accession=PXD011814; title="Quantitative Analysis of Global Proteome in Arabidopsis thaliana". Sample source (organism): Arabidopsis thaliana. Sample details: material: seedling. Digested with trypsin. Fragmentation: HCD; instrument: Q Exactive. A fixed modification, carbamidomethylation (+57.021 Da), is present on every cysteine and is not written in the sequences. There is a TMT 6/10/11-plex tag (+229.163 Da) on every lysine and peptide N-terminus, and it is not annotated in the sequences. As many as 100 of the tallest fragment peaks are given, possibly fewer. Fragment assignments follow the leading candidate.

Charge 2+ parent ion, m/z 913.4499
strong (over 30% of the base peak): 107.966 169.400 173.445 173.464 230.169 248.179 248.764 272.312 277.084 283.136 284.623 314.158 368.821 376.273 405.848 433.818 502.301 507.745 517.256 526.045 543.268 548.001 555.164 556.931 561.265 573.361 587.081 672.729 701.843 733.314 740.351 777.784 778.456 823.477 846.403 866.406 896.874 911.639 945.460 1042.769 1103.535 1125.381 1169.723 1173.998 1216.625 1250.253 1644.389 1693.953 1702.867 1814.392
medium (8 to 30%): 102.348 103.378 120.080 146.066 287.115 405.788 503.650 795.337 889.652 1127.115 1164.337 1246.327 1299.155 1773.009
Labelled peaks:
  561.265 b3+
  733.314 b5+
  846.403 b6+
  945.460 b7+
  1103.535 b9+
  1216.625 b10+
  543.268 b3-H2O+
  230.169 cleaved tag
Best hit: ESN[Deamidated]GDIVSAIM[Oxidation]ELTT
Probability correct: 55%